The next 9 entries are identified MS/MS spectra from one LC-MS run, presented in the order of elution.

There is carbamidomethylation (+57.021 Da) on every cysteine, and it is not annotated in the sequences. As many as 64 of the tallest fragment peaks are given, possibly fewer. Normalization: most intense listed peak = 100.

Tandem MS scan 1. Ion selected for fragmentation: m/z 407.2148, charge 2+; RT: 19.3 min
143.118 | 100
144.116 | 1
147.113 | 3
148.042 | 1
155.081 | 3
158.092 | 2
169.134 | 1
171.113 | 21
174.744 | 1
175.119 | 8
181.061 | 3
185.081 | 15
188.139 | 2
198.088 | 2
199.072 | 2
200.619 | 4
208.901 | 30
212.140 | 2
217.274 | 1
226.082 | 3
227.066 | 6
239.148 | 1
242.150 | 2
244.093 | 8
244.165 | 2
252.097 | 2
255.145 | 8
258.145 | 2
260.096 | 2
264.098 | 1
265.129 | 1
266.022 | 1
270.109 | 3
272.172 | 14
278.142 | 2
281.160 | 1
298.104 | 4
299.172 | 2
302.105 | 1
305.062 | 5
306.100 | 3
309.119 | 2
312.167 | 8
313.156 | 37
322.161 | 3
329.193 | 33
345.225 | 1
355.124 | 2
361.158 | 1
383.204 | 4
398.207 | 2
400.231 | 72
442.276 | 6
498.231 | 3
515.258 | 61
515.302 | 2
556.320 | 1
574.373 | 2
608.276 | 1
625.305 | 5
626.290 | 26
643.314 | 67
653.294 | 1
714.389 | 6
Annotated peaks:
m/z 175.119: y(1) +R
m/z 272.172: y(2) +P
m/z 329.193: y(3) +G
m/z 400.231: y(4) +A
m/z 200.619: y(4)^2
m/z 515.258: y(5) +D
m/z 643.314: y(6) +Q
m/z 322.161: y(6)^2
m/z 171.113: b(2) +GL
m/z 299.172: b(3) +Q
m/z 158.092: y(1)-NH3
m/z 255.145: y(2)-NH3
m/z 312.167: y(3)-NH3
m/z 383.204: y(4)-NH3
m/z 498.231: y(5)-NH3
m/z 625.305: y(6)-H2O
m/z 626.290: y(6)-NH3
m/z 313.156: y(6)-H2O^2
m/z 281.160: b(3)-H2O
m/z 143.118: a(2)
m/z 398.207: p-H2O^2
m/z 155.081: internal-GP
m/z 242.150: internal-LQ
m/z 244.093: internal-QD
Ranking:
1. GLQDAGPR [very strong, 99%]
PTMs: none

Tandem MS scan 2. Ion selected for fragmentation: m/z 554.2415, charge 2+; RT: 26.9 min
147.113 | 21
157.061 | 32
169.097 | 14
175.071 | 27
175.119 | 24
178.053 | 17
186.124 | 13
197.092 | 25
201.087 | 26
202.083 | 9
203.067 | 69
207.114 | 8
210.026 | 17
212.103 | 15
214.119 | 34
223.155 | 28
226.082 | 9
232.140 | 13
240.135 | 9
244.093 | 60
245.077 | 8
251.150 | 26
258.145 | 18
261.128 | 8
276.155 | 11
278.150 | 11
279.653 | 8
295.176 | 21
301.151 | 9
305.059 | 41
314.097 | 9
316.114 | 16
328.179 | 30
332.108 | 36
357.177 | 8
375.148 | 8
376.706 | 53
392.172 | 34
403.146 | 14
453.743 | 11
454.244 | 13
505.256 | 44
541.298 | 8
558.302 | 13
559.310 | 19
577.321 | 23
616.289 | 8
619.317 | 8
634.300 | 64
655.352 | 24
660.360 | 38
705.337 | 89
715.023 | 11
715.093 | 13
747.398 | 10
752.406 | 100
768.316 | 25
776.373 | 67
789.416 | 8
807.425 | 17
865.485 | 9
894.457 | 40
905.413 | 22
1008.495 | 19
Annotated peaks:
m/z 175.119: y(1) +R
m/z 232.140: y(2) +G
m/z 392.172: y(3) +C
m/z 505.256: y(4) +L
m/z 634.300: y(5) +E
m/z 705.337: y(6) +A
m/z 776.373: y(7) +A
m/z 905.413: y(8) +E
m/z 203.067: b(2) +SD
m/z 332.108: b(3) +E
m/z 403.146: b(4) +A
m/z 375.148: y(3)-NH3
m/z 616.289: y(5)-H2O
m/z 314.097: b(3)-H2O
m/z 175.071: a(2)
m/z 316.114: internal-DEA
Ranking:
1. SDEAAELCGR [very strong, 99%]
PTMs: only the fixed ones

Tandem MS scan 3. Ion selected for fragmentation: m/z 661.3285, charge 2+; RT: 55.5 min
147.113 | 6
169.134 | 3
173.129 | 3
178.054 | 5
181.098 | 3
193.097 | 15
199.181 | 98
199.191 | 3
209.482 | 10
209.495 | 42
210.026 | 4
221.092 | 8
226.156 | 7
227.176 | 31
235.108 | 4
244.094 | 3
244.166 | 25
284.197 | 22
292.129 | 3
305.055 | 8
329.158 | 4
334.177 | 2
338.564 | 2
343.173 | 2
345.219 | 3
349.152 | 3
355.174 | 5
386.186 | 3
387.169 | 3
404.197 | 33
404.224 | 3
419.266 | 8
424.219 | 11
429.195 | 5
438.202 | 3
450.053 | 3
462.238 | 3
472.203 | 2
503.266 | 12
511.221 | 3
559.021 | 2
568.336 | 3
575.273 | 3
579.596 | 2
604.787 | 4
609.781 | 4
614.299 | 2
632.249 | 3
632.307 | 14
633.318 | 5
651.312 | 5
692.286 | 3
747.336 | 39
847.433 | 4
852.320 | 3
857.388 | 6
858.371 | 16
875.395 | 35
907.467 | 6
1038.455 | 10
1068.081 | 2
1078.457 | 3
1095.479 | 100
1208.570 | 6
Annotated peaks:
m/z 147.113: y(1) +K
m/z 244.166: y(2) +P
m/z 404.197: y(3) +C
m/z 503.266: y(4) +V
m/z 632.307: y(5) +E
m/z 747.336: y(6) +D
m/z 875.395: y(7) +Q
m/z 438.202: y(7)^2
m/z 1038.455: y(8) +Y
m/z 1095.479: y(9) +G
m/z 1208.570: y(10) +L
m/z 604.787: y(10)^2
m/z 227.176: b(2) +LL
m/z 284.197: b(3) +G
m/z 226.156: y(2)-H2O
m/z 386.186: y(3)-H2O
m/z 387.169: y(3)-NH3
m/z 614.299: y(5)-H2O
m/z 857.388: y(7)-H2O
m/z 858.371: y(7)-NH3
m/z 429.195: y(7)-H2O^2
m/z 511.221: y(8)-NH3^2
m/z 1078.457: y(9)-NH3
m/z 199.181: a(2)
m/z 193.097: internal-GY-CO
m/z 221.092: internal-GY
m/z 244.094: internal-QD
m/z 292.129: internal-YQ
m/z 334.177: internal-LGY
m/z 349.152: internal-GYQ
m/z 462.238: internal-LGYQ
m/z 472.203: internal-QDEV
Ranking:
1. LLGYQDEVCPK [very strong, 99%]
PTMs: only the fixed ones

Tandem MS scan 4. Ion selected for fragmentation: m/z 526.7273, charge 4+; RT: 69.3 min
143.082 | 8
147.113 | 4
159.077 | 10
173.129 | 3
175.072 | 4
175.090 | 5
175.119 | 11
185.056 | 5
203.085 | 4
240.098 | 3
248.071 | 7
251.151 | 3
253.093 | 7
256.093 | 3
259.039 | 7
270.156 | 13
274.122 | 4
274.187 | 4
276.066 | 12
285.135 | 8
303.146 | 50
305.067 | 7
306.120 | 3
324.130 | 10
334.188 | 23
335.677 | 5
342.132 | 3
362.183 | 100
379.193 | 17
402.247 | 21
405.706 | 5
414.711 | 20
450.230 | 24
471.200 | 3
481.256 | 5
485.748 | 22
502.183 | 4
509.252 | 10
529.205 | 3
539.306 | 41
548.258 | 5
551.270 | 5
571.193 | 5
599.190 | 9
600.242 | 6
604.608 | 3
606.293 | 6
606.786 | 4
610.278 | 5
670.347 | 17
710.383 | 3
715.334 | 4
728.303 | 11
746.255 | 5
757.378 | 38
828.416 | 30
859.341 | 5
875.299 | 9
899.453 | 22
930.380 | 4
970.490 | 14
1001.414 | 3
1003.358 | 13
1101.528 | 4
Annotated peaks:
m/z 175.119: y(1) +R
m/z 274.187: y(2) +V
m/z 402.247: y(3) +Q
m/z 539.306: y(4) +H
m/z 270.156: y(4)^2
m/z 670.347: y(5) +M
m/z 335.677: y(5)^2
m/z 757.378: y(6) +S
m/z 379.193: y(6)^2
m/z 828.416: y(7) +A
m/z 414.711: y(7)^2
m/z 899.453: y(8) +A
m/z 450.230: y(8)^2
m/z 970.490: y(9) +A
m/z 485.748: y(9)^2
m/z 1101.528: y(10) +M
m/z 551.270: y(10)^2
m/z 548.258: y(14)^3
m/z 610.278: y(16)^3 +AD
m/z 276.066: b(2) +DC
m/z 599.190: b(5) +ADH
m/z 746.255: b(6) +F
m/z 875.299: b(7) +E
m/z 1003.358: b(8) +Q
m/z 502.183: b(8)^2
m/z 405.706: y(7)-H2O^2
m/z 606.293: y(11)-H2O^2
m/z 606.786: y(11)-NH3^2
m/z 248.071: a(2)
m/z 571.193: a(5)
m/z 143.082: internal-AA
m/z 159.077: internal-AS
m/z 175.090: internal-MA-CO
m/z 203.085: internal-MA
m/z 253.093: internal-DH
m/z 274.122: internal-MAA
m/z 285.135: internal-HF
m/z 324.130: internal-ADH
m/z 471.200: internal-ADHF
m/z 529.205: internal-DHFE
Ranking:
1. DCADHFEQMAAASMHQVR [very strong, 99%]
PTMs: only the fixed ones

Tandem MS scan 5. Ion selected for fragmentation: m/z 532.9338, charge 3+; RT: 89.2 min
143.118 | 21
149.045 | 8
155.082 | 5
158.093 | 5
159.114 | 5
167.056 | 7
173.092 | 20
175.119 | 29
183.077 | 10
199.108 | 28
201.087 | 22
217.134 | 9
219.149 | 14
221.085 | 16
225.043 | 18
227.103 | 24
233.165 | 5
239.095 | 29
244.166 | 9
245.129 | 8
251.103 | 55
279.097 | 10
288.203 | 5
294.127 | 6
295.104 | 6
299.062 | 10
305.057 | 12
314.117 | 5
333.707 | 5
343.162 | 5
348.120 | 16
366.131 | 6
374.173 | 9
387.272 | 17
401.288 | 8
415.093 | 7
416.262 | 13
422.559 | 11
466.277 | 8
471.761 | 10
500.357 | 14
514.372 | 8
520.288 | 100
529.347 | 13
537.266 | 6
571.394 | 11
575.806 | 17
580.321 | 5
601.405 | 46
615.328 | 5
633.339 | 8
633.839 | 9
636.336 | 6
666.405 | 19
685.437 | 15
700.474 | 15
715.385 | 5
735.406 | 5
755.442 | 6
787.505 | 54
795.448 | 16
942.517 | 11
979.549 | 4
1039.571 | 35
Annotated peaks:
m/z 175.119: y(1) +R
m/z 416.262: y(3) +LQ
m/z 529.347: y(4) +L
m/z 666.405: y(5) +H
m/z 333.707: y(5)^2
m/z 795.448: y(6) +E
m/z 942.517: y(7) +F
m/z 471.761: y(7)^2
m/z 1039.571: y(8) +P
m/z 520.288: y(8)^2
m/z 633.339: y(10)^2 +PE
m/z 422.559: y(10)^3
m/z 201.087: b(2) +EA
m/z 158.093: y(1)-NH3
m/z 575.806: y(9)-H2O^2
m/z 183.077: b(2)-H2O
m/z 314.117: b(3)-H2O
m/z 173.092: a(2)
m/z 374.173: internal-EPF
m/z 633.839: y(10)^2 iso1
Ranking:
1. EAMPEPFEHLLQR [very strong, 99%]
PTMs: none

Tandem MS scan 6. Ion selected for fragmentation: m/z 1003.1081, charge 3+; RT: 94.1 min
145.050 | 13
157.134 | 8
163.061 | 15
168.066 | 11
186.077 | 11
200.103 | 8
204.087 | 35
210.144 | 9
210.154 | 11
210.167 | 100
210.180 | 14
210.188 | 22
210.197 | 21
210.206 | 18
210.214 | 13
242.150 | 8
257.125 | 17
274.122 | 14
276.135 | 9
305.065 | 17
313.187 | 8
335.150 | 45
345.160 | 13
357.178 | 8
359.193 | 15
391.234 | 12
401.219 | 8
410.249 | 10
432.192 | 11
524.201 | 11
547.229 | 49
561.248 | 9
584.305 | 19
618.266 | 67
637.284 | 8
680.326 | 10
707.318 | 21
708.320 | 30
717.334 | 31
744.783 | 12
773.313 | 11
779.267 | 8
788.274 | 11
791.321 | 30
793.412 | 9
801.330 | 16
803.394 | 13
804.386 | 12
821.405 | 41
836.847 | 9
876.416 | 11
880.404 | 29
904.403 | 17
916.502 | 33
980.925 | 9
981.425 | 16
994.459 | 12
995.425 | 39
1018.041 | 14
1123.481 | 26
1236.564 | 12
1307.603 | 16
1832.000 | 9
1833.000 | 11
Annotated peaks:
m/z 335.150: y(2) +CR
m/z 547.229: y(4) +PD
m/z 618.266: y(5) +A
m/z 717.334: y(6) +V
m/z 880.404: y(7) +Y
m/z 995.425: y(8) +D
m/z 1123.481: y(9) +Q
m/z 1236.564: y(10) +L
m/z 1307.603: y(11) +A
m/z 274.122: b(2) +LC
m/z 345.160: b(3) +A
m/z 801.330: b(14)^2
m/z 432.192: y(7)-NH3^2
m/z 242.150: internal-AVA
m/z 313.187: internal-ALQ
m/z 357.178: internal-LQD
Ranking:
1. LCADEECSHPISMAVALQDYVAPDCR [strong, 90%]
PTMs: only the fixed ones

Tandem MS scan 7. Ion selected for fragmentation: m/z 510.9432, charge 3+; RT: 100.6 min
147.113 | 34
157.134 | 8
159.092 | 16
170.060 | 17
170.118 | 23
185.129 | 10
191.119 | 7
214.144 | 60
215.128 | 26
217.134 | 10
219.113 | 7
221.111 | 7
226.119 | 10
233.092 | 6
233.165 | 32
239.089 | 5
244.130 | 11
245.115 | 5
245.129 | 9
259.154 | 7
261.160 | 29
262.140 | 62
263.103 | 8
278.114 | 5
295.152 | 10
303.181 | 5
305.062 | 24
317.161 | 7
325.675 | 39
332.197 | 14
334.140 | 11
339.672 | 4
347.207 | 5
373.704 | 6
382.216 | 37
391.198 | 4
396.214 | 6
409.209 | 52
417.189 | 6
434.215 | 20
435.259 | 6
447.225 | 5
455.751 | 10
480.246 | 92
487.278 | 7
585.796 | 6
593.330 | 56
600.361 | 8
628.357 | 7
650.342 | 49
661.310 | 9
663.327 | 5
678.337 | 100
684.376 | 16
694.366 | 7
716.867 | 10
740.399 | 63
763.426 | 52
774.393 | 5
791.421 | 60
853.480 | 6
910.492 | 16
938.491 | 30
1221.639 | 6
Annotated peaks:
m/z 147.113: y(1) +K
m/z 262.140: y(2) +D
m/z 409.209: y(3) +F
m/z 480.246: y(4) +A
m/z 593.330: y(5) +L
m/z 740.399: y(6) +F
m/z 853.480: y(7) +I
m/z 684.376: y(11)^2
m/z 278.114: b(2) +YN
m/z 434.215: b(3) +R
m/z 678.337: b(5) +PF
m/z 339.672: b(5)^2
m/z 791.421: b(6) +I
m/z 396.214: b(6)^2
m/z 938.491: b(7) +F
m/z 244.130: y(2)-H2O
m/z 245.115: y(2)-NH3
m/z 391.198: y(3)-H2O
m/z 417.189: b(3)-NH3
m/z 661.310: b(5)-NH3
m/z 774.393: b(6)-NH3
m/z 650.342: a(5)
m/z 763.426: a(6)
m/z 910.492: a(7)
m/z 157.134: internal-LA-CO
m/z 185.129: internal-LA
m/z 191.119: internal-AF-CO
m/z 217.134: internal-PF-CO
m/z 219.113: internal-AF
m/z 233.165: internal-FI-CO
m/z 245.129: internal-PF
m/z 261.160: internal-FI
m/z 263.103: internal-FD
m/z 332.197: internal-FLA
m/z 334.140: internal-AFD
m/z 447.225: internal-LAFD
Ranking:
1. YNRPFIFLAFDK [very strong, 99%]
PTMs: none

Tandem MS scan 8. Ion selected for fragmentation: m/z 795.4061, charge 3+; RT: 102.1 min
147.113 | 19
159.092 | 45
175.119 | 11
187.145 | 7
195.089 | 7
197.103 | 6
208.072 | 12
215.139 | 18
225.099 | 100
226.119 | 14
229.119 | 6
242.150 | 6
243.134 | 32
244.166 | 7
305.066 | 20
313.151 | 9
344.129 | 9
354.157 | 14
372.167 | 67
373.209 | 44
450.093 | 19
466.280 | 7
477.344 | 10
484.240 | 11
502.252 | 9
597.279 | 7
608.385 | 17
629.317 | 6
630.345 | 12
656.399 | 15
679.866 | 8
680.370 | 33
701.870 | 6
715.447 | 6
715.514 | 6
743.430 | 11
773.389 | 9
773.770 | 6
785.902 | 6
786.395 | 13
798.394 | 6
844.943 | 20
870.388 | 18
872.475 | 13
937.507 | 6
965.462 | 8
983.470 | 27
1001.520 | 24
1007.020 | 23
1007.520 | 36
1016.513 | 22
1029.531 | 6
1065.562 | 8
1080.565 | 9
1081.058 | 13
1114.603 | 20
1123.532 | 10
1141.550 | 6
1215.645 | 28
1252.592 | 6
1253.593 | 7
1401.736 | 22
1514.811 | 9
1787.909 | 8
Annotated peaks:
m/z 147.113: y(1) +K
m/z 373.209: y(3) +PE
m/z 502.252: y(4) +E
m/z 630.345: y(5) +K
m/z 743.430: y(6) +L
m/z 872.475: y(7) +E
m/z 1001.520: y(8) +E
m/z 1114.603: y(9) +I
m/z 1215.645: y(10) +T
m/z 1401.736: y(11) +W
m/z 1514.811: y(12) +L
m/z 1787.909: y(14) +SW
m/z 1007.020: y(16)^2 +PQ
m/z 1080.565: y(17)^2 +F
m/z 225.099: b(2) +SH
m/z 372.167: b(3) +F
m/z 597.279: b(5) +PQ
m/z 870.388: b(7) +SW
m/z 983.470: b(8) +L
m/z 484.240: y(4)-H2O
m/z 354.157: b(3)-H2O
m/z 965.462: b(8)-H2O
m/z 1252.592: b(10)-H2O
m/z 197.103: a(2)
m/z 187.145: internal-TI-CO
m/z 215.139: internal-TI
m/z 226.119: internal-PQ
m/z 243.134: internal-IE
m/z 313.151: internal-PQS
m/z 798.394: internal-PQSWLW
m/z 159.092: W immonium
m/z 1007.520: y(16)^2 iso1
m/z 1081.058: y(17)^2 iso1
m/z 1253.593: b(10)-H2O iso1
Ranking:
1. SHFPQSWLWTIEELKEPEK [very strong, 99%]
PTMs: none

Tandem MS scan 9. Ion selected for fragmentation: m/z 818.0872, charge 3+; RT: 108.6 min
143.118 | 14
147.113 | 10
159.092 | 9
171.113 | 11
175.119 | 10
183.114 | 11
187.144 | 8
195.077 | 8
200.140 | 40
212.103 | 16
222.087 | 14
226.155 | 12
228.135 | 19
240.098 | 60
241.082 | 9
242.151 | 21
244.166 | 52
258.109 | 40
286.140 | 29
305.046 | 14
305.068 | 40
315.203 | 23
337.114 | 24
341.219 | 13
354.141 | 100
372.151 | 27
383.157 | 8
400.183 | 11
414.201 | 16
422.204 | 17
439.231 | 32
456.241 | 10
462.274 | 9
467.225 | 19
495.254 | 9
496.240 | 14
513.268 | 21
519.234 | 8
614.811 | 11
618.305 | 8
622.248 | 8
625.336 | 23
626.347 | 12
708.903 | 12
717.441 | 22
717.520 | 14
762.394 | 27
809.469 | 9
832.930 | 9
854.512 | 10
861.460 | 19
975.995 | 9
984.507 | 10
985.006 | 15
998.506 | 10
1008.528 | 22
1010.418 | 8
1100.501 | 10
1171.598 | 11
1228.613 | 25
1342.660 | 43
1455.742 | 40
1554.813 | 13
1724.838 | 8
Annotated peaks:
m/z 147.113: y(1) +K
m/z 244.166: y(2) +P
m/z 315.203: y(3) +A
m/z 462.274: y(4) +F
m/z 625.336: y(5) +Y
m/z 762.394: y(6) +H
m/z 861.460: y(7) +V
m/z 1008.528: y(8) +F
m/z 1171.598: y(9) +Y
m/z 1228.613: y(10) +G
m/z 614.811: y(10)^2
m/z 1342.660: y(11) +N
m/z 1455.742: y(12) +L
m/z 1554.813: y(13) +V
m/z 984.507: y(17)^2
m/z 258.109: b(2) +EQ
m/z 372.151: b(3) +N
m/z 226.155: y(2)-H2O
m/z 975.995: y(17)-NH3^2
m/z 240.098: b(2)-H2O
m/z 241.082: b(2)-NH3
m/z 354.141: b(3)-H2O
m/z 467.225: b(4)-H2O
m/z 143.118: internal-IG-CO
m/z 171.113: internal-IG
m/z 200.140: internal-NI-CO
m/z 228.135: internal-NI
m/z 242.151: internal-IQ
m/z 286.140: internal-IGD
m/z 341.219: internal-IQV
m/z 400.183: internal-NIGD
m/z 414.201: internal-GDIQ
m/z 519.234: internal-HYFA
m/z 985.006: y(17)^2 iso1
Ranking:
1. EQNIGDIQVLNGYFVHYFAPK [very strong, 99%]
PTMs: none

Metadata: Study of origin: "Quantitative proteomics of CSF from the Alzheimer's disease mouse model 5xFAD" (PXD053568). The sample was prepared from Mus musculus. Recorded for this sample: material: cerebrospinal fluid. Digestion of the proteins employed trypsin. The peptide ions were fragmented by HCD; the mass spectrometer was Q Exactive HF.